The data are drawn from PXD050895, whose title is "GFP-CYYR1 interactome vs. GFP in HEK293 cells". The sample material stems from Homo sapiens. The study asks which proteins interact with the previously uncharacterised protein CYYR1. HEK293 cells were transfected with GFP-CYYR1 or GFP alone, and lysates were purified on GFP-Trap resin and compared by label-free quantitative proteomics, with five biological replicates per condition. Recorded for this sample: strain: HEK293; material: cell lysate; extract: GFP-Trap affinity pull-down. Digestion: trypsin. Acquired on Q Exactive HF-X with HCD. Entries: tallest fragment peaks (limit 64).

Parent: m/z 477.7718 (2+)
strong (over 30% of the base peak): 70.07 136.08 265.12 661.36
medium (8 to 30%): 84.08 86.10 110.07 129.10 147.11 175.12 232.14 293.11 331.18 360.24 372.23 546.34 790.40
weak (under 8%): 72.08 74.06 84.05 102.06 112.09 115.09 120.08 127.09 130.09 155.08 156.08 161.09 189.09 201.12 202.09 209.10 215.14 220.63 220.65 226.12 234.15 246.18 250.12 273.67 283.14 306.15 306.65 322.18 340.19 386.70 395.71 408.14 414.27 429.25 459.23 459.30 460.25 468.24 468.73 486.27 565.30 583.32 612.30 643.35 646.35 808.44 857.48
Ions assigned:
  147.11 y1 +K
  372.23 y3 +PQ
  857.48 y9
  429.25 y9++
  155.08 b2 +PG
  583.32 b7
  808.44 b9 +PQ
  129.10 y1-H2O
  130.09 y1-NH3
  565.30 b7-H2O
  395.71 b9-H2O++
  127.09 a2
  70.07 imm(P)
  72.08 imm(V)
  84.05 imm(Q-NH3)
  84.08 imm(K-NH3)
Rank 1: PGGGSKVPQK
Confidence: very weak
Measured neutral mass: 953.529 Da